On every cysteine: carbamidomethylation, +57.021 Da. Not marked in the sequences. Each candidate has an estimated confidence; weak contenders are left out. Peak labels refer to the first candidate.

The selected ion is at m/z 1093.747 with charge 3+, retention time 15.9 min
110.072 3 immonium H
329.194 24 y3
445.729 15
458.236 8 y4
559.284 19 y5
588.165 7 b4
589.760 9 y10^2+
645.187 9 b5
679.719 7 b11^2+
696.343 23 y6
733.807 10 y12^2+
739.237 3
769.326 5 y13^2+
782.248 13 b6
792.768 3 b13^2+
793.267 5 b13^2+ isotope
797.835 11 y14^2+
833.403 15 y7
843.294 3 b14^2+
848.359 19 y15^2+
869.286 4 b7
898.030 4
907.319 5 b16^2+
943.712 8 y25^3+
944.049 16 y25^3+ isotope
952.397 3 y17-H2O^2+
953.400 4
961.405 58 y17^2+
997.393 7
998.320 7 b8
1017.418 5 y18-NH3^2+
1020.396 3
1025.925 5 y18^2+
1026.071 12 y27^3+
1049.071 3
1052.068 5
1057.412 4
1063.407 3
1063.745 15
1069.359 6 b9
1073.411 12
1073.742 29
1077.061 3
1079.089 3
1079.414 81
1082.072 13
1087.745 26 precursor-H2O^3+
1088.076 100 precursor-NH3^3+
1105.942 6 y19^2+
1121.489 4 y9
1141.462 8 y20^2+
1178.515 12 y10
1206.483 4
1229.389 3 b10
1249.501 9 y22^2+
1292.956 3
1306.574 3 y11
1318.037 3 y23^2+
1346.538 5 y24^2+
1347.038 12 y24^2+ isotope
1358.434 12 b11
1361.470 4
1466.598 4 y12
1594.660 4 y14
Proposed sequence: [+43.0058]-CSCHGHSEACEPETGACQGCQHHTEGPR (99%)
Molecular formula: C124H187N47O49S5
Calculated monoisotopic mass: 3278.2189 Da
Explained intensity: 71%
Bond coverage: 22 of 27
Protein: Basement membrane-specific heparan sulfate proteoglycan core protein (HSPG2, P98160)
Measured neutral mass: 3278.219 Da

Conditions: This one is from Homo sapiens. Experimental condition: clinical group: histologically normal; time: adult; material: adrenal gland; extract: basic reversed-phase peptide fractionation; method: basic reversed-phase fractionation, LTQ Orbitrap Velos; fraction: 32. Digestion: trypsin. Fragment ions were generated by HCD.